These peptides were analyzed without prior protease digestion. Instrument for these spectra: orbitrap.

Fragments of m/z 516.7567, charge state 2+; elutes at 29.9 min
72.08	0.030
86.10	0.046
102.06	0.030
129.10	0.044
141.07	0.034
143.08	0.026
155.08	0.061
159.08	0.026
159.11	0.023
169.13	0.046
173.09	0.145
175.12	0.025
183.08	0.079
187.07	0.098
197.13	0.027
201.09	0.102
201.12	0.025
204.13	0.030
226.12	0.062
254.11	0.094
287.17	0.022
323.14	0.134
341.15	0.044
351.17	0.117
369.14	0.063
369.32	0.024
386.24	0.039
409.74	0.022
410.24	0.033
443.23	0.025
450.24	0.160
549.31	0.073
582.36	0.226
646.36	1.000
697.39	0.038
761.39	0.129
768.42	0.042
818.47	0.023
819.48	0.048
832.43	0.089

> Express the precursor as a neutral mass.
(m/z − 1.00728) × 2 = 1031.499 Da.

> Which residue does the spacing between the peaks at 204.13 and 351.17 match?
Observed 147.04, residue mass 147.04, matched to methionine (M) with oxidation.

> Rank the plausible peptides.
EAADPVVM(+15.99)GK
Confidence in the match: secure

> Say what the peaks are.
V immonium (72.08); a1 (102.06); y1-H2O (129.10); internal AA (143.08); internal AD-CO (159.08); internal PV-CO (169.13); a2 (173.09); b2-H2O (183.08); internal AD (187.07); internal PV (197.13); b2 (201.09); y2 (204.13); b3-H2O (254.11); y3-CH4SO (287.17); y3 (351.17); b4-H2O (369.14); y4-CH4SO (386.24); y9-H2O++ (443.23); y4 (450.24); y5 (549.31); y6-CH4SO (582.36); y6 (646.36); y7-CH4SO (697.39); y7 (761.39); y8 (832.43)

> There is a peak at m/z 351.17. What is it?
The ion y3 accounts for m/z 351.17: the last 3 residues (MGK), charge 1+.

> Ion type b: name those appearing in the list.
b2.